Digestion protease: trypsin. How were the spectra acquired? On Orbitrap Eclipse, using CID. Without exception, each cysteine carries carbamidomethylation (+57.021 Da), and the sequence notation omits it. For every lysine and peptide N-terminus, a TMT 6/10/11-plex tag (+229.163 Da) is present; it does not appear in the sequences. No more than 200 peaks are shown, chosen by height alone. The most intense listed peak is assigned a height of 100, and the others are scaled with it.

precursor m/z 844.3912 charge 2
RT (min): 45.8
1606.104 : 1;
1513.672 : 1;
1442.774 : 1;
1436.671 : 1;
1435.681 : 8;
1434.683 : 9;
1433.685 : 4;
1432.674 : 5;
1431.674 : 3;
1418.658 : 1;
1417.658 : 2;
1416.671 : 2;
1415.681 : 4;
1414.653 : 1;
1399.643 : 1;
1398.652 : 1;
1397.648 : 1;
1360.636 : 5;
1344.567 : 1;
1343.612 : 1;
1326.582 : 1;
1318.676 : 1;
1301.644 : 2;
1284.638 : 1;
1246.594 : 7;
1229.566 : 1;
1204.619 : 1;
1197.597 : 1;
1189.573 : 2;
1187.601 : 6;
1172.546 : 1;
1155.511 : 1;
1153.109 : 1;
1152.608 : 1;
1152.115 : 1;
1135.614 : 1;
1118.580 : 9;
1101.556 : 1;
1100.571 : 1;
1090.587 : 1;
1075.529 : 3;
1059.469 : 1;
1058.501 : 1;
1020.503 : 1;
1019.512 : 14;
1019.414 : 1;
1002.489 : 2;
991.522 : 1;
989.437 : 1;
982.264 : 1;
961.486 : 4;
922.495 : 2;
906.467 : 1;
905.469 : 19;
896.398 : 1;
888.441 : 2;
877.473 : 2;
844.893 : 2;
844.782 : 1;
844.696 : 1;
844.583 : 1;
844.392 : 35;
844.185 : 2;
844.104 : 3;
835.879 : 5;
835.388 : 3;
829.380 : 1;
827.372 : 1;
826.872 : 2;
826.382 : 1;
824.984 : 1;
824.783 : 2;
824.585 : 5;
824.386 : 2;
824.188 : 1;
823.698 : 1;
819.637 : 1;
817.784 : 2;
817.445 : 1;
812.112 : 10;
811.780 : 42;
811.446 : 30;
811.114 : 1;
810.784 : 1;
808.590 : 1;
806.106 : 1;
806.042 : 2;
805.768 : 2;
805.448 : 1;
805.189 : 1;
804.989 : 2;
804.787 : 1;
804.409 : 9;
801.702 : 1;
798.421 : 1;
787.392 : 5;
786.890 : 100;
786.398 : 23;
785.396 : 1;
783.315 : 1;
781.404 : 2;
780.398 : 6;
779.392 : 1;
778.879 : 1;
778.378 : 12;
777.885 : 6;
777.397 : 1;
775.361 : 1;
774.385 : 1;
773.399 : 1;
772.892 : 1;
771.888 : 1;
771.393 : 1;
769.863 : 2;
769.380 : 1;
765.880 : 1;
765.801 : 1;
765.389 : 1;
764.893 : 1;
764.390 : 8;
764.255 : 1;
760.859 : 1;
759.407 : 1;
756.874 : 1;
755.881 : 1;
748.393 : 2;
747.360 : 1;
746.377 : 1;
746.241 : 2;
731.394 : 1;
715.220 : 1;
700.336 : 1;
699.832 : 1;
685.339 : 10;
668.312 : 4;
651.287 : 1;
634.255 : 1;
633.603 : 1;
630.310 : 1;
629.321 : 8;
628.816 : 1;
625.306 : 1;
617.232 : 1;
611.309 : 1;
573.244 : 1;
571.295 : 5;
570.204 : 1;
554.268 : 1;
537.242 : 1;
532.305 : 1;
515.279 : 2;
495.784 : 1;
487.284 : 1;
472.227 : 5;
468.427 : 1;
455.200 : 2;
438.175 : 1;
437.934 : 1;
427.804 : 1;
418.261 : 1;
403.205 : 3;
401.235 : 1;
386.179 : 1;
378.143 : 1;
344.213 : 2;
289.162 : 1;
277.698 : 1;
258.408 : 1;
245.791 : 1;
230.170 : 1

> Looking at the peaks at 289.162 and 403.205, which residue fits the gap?
The residue matching the gap of 114.043 is asparagine (N), residue mass 114.043.

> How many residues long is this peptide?
A total of 12 residues.

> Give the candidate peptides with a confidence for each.
NGNNYINVS(+79.97)NNR (near certain, 99%)

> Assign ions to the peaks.
230.170	intact tag
289.162	y2
344.213	b1
386.179	y3-17
401.235	b2
403.205	y3
472.227	y4-98
487.284	a3
515.279	b3
570.204	y4
571.295	y5-98
611.309	b4-18
629.321	b4
685.339	y6-98
775.361	b5-17
783.315	y6
798.421	y7-98
835.388	parent-18^2
835.879	parent-17^2
844.392	parent^2
877.473	a6
888.441	b6-17
896.398	y7
905.469	b6
906.467	b6 13C
961.486	y8-98
991.522	a7
1002.489	b7-17
1019.512	b7
1059.469	y8
1075.529	y9-98
1090.587	a8
1100.571	b8-18
1101.556	b8-17
1118.580	b8
1187.601	b9-98
1189.573	y10-98
1246.594	y11-98
1301.644	b10-98
1344.567	y11
1415.681	b11-98
1513.672	b11

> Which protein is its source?
Uncharacterized protein (PF3D7_1014900, Q8IJP6), residues 1858 to 1869.

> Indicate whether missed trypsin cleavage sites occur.
It has none.

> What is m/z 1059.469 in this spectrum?
m/z 1059.469 is labelled y8, which refers to the last 8 residues (YINVSNNR), charge 1+.

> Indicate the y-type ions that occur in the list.
y2, y3, y4, y6, y7, y8 and y11.